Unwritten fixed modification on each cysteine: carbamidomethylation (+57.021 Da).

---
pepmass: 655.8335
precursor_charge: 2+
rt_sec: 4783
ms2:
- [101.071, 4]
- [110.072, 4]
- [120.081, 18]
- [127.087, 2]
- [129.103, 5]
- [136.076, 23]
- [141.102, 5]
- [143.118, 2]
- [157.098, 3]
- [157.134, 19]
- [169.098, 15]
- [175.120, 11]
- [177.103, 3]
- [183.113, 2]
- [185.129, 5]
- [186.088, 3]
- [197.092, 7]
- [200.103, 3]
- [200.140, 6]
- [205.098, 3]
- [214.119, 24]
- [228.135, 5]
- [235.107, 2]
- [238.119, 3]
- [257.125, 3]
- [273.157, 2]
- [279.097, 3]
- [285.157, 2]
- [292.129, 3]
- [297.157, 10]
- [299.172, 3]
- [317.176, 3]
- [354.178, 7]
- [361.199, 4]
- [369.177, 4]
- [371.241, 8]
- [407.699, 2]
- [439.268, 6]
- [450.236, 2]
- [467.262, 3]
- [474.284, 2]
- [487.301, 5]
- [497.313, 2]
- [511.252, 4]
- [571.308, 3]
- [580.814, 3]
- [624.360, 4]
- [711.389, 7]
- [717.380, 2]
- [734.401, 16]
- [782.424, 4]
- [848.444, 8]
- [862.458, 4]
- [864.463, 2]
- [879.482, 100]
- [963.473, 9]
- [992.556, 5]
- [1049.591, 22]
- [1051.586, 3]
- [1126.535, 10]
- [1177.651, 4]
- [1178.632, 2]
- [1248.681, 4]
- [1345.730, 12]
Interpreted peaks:
175.120,y1 +R
361.199,y2 +W
474.284,y3 +L
734.401,y5 +PY
848.444,y6 +N
963.473,y7 +D
1126.535,y8 +Y
185.129,b2 +AI
717.380,y5-NH3
157.134,a2
136.076,immonium Y
Sequence: AIYDNPYLWR [99%]
Mods: none | Theoretical neutral mass: 1309.6455 Da | Precursor error: +5.3 ppm | Share of listed intensity explained: 23% | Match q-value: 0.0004 | From protein: DUF4398 domain-containing protein (HMPREF9195_01441, A0AA87NM54) | Precursor neutral mass: 1309.652 Da | Stretches of unproven order: A1-I2, P6-Y7

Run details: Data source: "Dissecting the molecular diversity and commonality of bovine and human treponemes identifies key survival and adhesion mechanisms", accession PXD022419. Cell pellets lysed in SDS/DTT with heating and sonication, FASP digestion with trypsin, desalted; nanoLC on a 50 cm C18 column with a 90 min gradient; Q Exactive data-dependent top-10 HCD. Experimental condition: organism: Treponema sp. T19; material: cell pellet. Cleavage enzyme: trypsin. The spectra were recorded on Q Exactive.